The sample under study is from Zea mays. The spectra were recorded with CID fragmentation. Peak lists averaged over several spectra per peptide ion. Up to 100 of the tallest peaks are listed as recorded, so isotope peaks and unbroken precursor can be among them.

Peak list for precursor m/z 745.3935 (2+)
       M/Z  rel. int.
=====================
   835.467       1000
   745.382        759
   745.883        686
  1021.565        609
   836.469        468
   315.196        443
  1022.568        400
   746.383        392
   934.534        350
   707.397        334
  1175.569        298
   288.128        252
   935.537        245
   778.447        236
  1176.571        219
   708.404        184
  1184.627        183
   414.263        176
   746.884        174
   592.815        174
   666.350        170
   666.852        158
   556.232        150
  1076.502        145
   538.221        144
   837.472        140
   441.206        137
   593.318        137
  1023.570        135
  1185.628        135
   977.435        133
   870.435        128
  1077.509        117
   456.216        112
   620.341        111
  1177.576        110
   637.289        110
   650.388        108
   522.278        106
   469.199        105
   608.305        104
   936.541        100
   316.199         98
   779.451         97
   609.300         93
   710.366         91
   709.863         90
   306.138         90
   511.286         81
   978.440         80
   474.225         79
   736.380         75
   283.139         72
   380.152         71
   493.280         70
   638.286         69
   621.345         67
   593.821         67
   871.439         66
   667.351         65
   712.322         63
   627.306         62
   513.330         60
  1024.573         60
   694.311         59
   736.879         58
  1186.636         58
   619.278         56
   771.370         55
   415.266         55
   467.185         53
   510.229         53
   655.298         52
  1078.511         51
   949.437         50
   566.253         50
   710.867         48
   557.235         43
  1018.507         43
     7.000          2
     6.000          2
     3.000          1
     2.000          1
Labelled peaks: y3 315.20, y4 414.26, y5 513.33, y6 650.39, y8 778.45, y9 835.47, y10 934.53, y11 1021.57, y11++ 511.29, y12 1184.63, y12++ 592.82, y13++ 666.35, y14++ 709.86, b3 306.14, b4 469.20, b5 556.23, b6 655.30, b7 712.32, b10 977.44, b11 1076.50, b12 1175.57, b3-H2O 288.13, b5-H2O 538.22, b6-H2O 637.29, b7-H2O 694.31, a4 441.21, a6 627.31, a10 949.44, parent-H2O++ 736.38, parent++ 745.38, y3 13C 316.20, y4 13C 415.27, b5 13C 557.24, y12++ 13C 593.32, y12++ 13C2 593.82, b6-H2O 13C 638.29, y13++ 13C 666.85, y13++ 13C2 667.35, y14++ 13C 710.37, y14++ 13C2 710.87, parent-H2O++ 13C 736.88, parent++ 13C 745.88, parent++ 13C2 746.38, parent++ 13C3 746.88, y8 13C 779.45, y9 13C 836.47, y9 13C2 837.47, y10 13C 935.54, y10 13C2 936.54, b10 13C 978.44, y11 13C 1022.57, y11 13C2 1023.57, y11 13C3 1024.57, b11 13C 1077.51, b11 13C2 1078.51, b12 13C 1176.57, b12 13C2 1177.58, y12 13C 1185.63, y12 13C2 1186.64
Suggested sequence: ASFYSVGAGHVVPAK
P(correct): 99%
Mods: none; Calculated monoisotopic mass: 1488.7725 Da; Matched intensity: 85%; Cleavages seen: 11 of 14; Order taken from the database: A8-G9, P13-K15